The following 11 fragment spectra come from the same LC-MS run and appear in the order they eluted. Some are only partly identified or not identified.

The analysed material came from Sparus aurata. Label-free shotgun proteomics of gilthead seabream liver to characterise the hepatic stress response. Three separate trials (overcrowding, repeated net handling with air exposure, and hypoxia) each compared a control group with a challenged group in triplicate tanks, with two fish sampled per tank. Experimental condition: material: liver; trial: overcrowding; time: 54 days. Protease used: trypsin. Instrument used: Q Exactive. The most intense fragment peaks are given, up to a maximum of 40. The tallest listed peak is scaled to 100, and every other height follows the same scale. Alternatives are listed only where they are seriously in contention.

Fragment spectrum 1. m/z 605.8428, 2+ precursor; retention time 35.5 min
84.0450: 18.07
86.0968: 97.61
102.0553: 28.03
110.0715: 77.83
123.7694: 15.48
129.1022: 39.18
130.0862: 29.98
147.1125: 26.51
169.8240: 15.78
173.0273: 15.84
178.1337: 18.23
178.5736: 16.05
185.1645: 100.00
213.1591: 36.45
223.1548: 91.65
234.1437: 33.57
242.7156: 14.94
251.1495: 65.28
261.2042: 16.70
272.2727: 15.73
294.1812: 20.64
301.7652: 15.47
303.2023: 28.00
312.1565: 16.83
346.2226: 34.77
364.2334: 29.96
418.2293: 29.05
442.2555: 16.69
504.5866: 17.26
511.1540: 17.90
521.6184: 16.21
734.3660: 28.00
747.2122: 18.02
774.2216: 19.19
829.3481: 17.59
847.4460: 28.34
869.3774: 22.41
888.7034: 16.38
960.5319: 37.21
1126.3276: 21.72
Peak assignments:
- y_1 +K, 147.11
- y_2 +S, 234.14
- y_8, 734.37
- y_9 +L, 847.45
- y_10 +I, 960.53
- b_2 +HL, 251.15
- b_3 +I, 364.23
- y_1-H2O, 129.10
- y_1-NH3, 130.09
- b_3-H2O, 346.22
- a_2, 223.15
- immonium E-H2O, 84.05
- immonium L/I, 86.10
- immonium E, 102.06
- immonium H, 110.07
Assignment: HLILAAATGESK (0.90)
PTMs: none
Monoisotopic mass: 1209.6717 Da
Explained intensity: 54%

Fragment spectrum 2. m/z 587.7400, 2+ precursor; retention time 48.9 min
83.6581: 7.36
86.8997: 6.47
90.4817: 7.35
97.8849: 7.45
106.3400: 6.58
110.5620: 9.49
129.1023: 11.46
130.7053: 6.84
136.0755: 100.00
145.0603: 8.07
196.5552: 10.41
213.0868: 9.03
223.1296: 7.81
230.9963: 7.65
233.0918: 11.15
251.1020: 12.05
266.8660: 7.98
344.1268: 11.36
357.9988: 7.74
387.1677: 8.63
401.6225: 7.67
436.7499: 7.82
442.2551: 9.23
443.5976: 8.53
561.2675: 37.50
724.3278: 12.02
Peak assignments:
- y_5, 561.27
- y_6 +Y, 724.33
- y_1-H2O, 129.10
- a_2, 145.06
- PD internal, 213.09
- PDM internal, 344.13
- immonium Y, 136.08
Assignment: GDYDYPDMAK (0.60)

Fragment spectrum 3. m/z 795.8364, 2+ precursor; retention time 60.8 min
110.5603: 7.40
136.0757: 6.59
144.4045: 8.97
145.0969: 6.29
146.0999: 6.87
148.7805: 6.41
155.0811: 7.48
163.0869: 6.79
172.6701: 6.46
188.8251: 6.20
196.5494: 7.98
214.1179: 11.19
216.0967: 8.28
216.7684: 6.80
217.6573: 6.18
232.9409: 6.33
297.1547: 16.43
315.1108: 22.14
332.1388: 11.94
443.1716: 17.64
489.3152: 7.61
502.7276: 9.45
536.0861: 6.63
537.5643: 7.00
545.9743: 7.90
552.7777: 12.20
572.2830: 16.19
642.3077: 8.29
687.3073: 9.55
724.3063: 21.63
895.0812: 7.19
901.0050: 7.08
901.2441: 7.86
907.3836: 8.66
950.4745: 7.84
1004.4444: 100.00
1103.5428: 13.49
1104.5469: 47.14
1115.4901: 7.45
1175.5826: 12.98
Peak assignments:
- y_4, 572.28
- y_5 +D, 687.31
- y_7 +GY, 907.38
- y_8 +P, 1004.44
- y_8^2+, 502.73
- y_9-NH3, 1115.49
- a_3, 214.12
- PGC(cam) internal, 315.11
- PGC(cam)Q internal, 443.17
- immonium Y, 136.08
Assignment: GSPGC(cam)QPGYDFYSR (0.90)
PTMs: carbamidomethylation on C5
Monoisotopic mass: 1589.6569 Da
Explained intensity: 41%

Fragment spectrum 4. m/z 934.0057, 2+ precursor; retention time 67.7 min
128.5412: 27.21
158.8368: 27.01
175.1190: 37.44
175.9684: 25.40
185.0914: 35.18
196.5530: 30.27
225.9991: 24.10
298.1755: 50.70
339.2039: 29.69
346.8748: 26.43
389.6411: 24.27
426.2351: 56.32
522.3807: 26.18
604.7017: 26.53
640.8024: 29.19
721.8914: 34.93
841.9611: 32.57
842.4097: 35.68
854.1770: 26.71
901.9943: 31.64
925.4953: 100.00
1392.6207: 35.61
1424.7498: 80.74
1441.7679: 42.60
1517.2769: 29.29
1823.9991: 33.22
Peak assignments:
- y_1 +R, 175.12
- y_12, 1441.77
- y_14^2+ +LQ, 841.96
- b_2 +SP, 185.09
- b_3 +L, 298.18
- b_4 +Q, 426.24
- y_12-NH3, 1424.75
- prec-NH3^2+, 925.50
- PLQ internal, 339.20
Assignment: SPLQPLTEAETQQLRR (0.90)
PTMs: none
Monoisotopic mass: 1865.9959 Da
Explained intensity: 49%

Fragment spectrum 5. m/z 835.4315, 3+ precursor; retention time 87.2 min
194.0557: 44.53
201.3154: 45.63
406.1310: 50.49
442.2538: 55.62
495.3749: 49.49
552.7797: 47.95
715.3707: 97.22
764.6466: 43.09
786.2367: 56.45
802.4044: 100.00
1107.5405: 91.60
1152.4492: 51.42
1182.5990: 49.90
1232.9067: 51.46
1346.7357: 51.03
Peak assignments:
- y_6, 715.37
- y_7 +S, 802.40
- y_10 +FSA, 1107.54
- b_11-NH3, 1182.60
Assignment: VTSVIYHPSQSVVFSASPDNTIR (0.60)

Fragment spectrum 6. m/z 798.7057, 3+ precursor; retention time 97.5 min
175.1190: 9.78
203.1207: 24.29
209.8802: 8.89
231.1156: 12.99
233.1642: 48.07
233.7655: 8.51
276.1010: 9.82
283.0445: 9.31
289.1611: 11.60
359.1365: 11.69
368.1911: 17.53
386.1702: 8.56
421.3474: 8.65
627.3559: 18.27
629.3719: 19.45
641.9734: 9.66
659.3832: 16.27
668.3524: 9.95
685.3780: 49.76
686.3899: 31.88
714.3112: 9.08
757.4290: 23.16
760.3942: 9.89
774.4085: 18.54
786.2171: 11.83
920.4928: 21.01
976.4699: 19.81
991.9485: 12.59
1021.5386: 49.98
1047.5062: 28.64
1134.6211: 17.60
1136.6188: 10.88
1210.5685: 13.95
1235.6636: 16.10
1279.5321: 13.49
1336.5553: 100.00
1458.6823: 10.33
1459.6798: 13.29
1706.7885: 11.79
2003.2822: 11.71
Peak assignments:
- y_1 +R, 175.12
- y_2 +N, 289.16
- y_5 +KLE, 659.38
- y_6 +D, 774.41
- y_8 +SD, 976.47
- y_9 +A, 1047.51
- y_10 +Y, 1210.57
- y_12 +TF, 1458.68
- y_14 +TF, 1706.79
- y_12 13C, 1459.68
Assignment: AGANVM(ox)QTFTFYASDDKLENR (0.90)
PTMs: oxidation on M6
Monoisotopic mass: 2393.0958 Da
Explained intensity: 20%

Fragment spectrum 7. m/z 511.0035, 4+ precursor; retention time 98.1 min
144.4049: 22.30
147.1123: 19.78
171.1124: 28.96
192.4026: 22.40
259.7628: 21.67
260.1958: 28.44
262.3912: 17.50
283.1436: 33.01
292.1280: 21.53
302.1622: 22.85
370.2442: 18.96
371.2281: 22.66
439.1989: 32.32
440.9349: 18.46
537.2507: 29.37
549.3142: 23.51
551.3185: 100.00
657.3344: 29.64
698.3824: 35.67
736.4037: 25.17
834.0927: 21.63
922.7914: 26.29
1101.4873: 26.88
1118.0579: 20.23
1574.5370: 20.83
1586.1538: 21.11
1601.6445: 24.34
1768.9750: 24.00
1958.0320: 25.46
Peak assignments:
- y_1 +K, 147.11
- y_2 +L, 260.20
- y_4 +YQ, 551.32
- y_5 +F, 698.38
- b_5, 657.33
- b_9, 1101.49
- y_3-H2O, 370.24
- y_3-NH3, 371.23
- FYQ internal, 439.20
Assignment: KDYHIEEGEELFYQLK (0.90)
PTMs: none
Monoisotopic mass: 2039.9840 Da
Explained intensity: 40%

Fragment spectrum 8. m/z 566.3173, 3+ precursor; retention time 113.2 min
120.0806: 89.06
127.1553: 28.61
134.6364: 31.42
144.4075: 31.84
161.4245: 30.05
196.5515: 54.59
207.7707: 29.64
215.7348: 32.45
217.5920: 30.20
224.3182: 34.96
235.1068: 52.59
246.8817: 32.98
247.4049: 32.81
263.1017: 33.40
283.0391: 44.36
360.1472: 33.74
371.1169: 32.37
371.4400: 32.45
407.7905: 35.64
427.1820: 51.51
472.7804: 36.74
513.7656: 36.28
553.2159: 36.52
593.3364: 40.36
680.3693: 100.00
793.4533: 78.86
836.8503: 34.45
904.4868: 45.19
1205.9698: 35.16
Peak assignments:
- y_5, 593.34
- y_6 +S, 680.37
- y_7 +I, 793.45
- b_8, 904.49
- PDVD internal, 427.18
- immonium F, 120.08
Assignment: KHPDVDVLISFASLR (0.60)

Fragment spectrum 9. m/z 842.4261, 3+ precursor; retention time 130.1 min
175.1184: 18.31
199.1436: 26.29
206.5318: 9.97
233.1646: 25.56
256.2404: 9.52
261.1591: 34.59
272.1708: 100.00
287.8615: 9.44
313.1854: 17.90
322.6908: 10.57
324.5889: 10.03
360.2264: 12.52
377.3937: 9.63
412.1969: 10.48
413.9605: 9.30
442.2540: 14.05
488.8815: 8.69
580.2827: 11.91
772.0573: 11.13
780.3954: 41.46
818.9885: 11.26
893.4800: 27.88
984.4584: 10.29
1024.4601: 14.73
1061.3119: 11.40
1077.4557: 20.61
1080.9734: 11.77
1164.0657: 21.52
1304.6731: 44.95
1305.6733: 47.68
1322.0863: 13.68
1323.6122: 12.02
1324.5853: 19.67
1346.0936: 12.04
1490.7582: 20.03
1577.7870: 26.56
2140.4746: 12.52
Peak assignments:
- y_1 +R, 175.12
- y_4 +QYN, 580.28
- y_6 +SL, 780.40
- y_7 +I, 893.48
- y_10 +PWQ, 1304.67
- y_11 +W, 1490.76
- y_12 +S, 1577.79
- y_20^2+, 1164.07
- b_2 +VV, 199.14
- b_4 +GG, 313.19
- PWQ internal, 412.20
- y_10 13C, 1305.67
Assignment: VVGGVDVNAHSWPWQISLQYNR (0.90)
PTMs: none
Monoisotopic mass: 2524.2611 Da
Explained intensity: 43%

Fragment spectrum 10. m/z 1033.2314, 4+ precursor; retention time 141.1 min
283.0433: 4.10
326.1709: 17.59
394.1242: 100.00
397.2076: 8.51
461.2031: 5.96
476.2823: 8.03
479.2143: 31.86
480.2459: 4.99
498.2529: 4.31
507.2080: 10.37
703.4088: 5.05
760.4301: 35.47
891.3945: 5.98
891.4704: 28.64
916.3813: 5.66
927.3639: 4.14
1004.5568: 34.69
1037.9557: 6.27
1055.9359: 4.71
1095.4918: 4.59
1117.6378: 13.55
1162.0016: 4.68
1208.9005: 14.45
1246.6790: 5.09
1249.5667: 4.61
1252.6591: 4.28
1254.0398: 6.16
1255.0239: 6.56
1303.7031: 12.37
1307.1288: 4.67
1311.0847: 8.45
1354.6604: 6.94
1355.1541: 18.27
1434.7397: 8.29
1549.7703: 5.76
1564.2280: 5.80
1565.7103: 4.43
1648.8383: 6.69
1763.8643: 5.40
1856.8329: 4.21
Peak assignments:
- y_4, 476.28
- y_6 +NI, 703.41
- y_7 +G, 760.43
- y_8 +M, 891.47
- y_9 +I, 1004.56
- y_10 +I, 1117.64
- y_11 +E, 1246.68
- y_12 +G, 1303.70
- y_13 +M, 1434.74
- y_14 +D, 1549.77
- y_15 +V, 1648.84
- y_16 +D, 1763.86
- y_24^2+, 1354.66
- b_3 +YDD, 394.12
- b_4 +I, 507.21
- a_4, 479.21
- DIP internal, 326.17
- PVEA internal, 397.21
- PVEAT internal, 498.25
- y_24^2+ 13C, 1355.15
Assignment: YDDIPVEATGSNC(cam)PPHIESFHDVDMGEIIMGNITLSR (0.90)
PTMs: carbamidomethylation on C13
Monoisotopic mass: 4128.8867 Da
Explained intensity: 76%

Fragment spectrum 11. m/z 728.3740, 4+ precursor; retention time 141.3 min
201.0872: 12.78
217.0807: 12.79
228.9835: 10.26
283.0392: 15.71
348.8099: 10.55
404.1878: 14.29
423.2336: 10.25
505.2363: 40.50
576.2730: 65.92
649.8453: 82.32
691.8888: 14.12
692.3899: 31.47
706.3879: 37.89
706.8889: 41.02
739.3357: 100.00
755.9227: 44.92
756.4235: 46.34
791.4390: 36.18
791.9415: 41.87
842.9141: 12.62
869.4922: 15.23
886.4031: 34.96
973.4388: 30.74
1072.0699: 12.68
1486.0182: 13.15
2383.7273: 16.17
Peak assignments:
- y_3 +NDR, 404.19
- y_4 +T, 505.24
- y_5 +A, 576.27
- y_6 +Y, 739.34
- y_7 +F, 886.40
- y_8 +S, 973.44
- b_4, 423.23
- b_12^2+, 649.85
- b_13^2+ +I, 706.39
- b_14^2+ +V, 755.92
- b_15^2+ +A, 791.44
- b_17^2+ +VG, 869.49
- AE internal, 201.09
- ES internal, 217.08
- b_13^2+ 13C, 706.89
- b_14^2+ 13C, 756.42
- b_15^2+ 13C, 791.94
Assignment: TIAHPLLHSVNDIVAVGAESFYATNDR (0.90)
PTMs: none
Monoisotopic mass: 2909.4672 Da
Explained intensity: 83%